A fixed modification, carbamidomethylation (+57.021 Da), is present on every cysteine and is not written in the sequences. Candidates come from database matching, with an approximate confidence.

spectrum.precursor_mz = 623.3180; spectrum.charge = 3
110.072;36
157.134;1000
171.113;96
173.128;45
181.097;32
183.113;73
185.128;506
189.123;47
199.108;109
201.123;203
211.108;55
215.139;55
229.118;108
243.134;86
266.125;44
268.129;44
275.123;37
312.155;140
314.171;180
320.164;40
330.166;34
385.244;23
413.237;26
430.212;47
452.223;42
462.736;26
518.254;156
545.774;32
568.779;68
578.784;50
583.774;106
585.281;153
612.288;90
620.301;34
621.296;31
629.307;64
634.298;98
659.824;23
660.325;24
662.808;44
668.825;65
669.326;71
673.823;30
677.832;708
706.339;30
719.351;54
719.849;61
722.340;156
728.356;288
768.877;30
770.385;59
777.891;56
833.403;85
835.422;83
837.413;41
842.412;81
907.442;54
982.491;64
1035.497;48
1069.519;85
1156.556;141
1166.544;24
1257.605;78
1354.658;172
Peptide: ALEVTPTSSFLHHQMGL [almost certain]
Modifications: none
Formula: C83H130N22O25S
Theoretical neutral mass: 1866.9298 Da
Error: +1.3 ppm
Share of listed intensity explained: 83%
Cleavages seen: 13 of 16
Protein: Interferon-induced protein with tetratricopeptide repeats 5 (IFIT5, Q13325)
Stretches of unproven order: A1-L2, H13-Q14, G16-L17
Peak annotations: imm(H) at 110.072, a2 at 157.134, y2-H2O at 171.113, internal VT-CO at 173.128, internal TP-H2O at 181.097, internal VT-H2O at 183.113, b2 at 185.128, y2 at 189.123, internal TP at 199.108, internal VT at 201.123, internal EV-H2O at 211.108, internal LE-CO at 215.139, internal EV at 229.118, internal LE at 243.134, internal HQ at 266.125, internal HH at 275.123, internal EVT-H2O at 312.155, b3 at 314.171, y3 at 320.164, internal EVT at 330.166, a4 at 385.244, b4 at 413.237, y4-H2O at 430.212, y10^2 at 578.784, y5 at 585.281, y11-H2O^2 at 620.301, y11^2 at 629.307, y12-H2O^2 at 668.825, y12-H2O^2 iso1 at 669.326, y12^2 at 677.832, y13-H2O^2 at 719.351, y13-NH3^2 at 719.849, y6 at 722.340, y13^2 at 728.356, y14^2 at 777.891, y15-H2O^2 at 833.403, y7 at 835.422, y15^2 at 842.412, y8 at 982.491, y9 at 1069.519, y10 at 1156.556, y11 at 1257.605, y12 at 1354.658

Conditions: The biological material was derived from Homo sapiens. Fragmentation = HCD.